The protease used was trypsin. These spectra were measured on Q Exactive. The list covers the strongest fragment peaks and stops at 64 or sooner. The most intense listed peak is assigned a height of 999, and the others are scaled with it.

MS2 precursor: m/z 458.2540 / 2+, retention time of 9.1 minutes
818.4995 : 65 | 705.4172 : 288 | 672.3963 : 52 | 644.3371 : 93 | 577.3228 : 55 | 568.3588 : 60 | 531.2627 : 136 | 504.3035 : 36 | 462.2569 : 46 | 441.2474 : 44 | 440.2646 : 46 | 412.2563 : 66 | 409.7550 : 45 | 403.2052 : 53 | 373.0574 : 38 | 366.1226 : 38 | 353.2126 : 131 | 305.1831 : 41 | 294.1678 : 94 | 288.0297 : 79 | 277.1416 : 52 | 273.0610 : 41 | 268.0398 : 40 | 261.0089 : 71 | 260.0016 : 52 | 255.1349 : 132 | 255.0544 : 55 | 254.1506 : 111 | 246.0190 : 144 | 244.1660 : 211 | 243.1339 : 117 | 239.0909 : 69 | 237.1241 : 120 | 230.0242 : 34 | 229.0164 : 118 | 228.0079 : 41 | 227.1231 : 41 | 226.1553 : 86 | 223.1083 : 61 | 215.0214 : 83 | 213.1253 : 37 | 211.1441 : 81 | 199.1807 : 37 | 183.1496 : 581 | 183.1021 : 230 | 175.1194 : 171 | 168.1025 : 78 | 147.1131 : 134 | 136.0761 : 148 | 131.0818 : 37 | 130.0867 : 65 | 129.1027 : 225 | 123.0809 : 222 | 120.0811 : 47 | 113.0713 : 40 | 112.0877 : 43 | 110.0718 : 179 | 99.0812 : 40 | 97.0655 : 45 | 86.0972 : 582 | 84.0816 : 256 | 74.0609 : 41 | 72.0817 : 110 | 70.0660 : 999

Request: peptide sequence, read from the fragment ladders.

With a charge of 2+, the precursor at m/z 458.2540 amounts to 914.493 Da as a neutral molecule.

y series, reading in from the C-terminus, initial value water plus a proton (19.018):
y1 175.1194: +156.1016 = R
y3 403.2052: +228.0858 = a gap (could be M + P, or N + N, in either order)
y4 531.2627: +128.0575 = Q
y5 644.3371: +113.0744 = L/I
From the last y ion up to MH+: 271.16 = unidentified residues

Partial sequence: [271.16 Da]LQ[228.0858 Da]R. Mass does not tell L from I, so L stands for either.

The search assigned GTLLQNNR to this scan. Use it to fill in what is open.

GTL accounts for the 271.16 gap (calc. 271.153).
NN accounts for the 228.0858 gap (calc. 228.086).
Whole peptide: calculated 914.493 Da, measured 914.493.

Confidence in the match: near certain
Assigned peaks: [(74.0609, "imm(T)"), (86.0972, "imm(L/I)"), (112.0877, "imm(R-17)"), (131.0818, "a2"), (175.1194, "y1"), (244.1660, "a3"), (254.1506, "b3-18"), (403.2052, "y3"), (531.2627, "y4"), (644.3371, "y5")]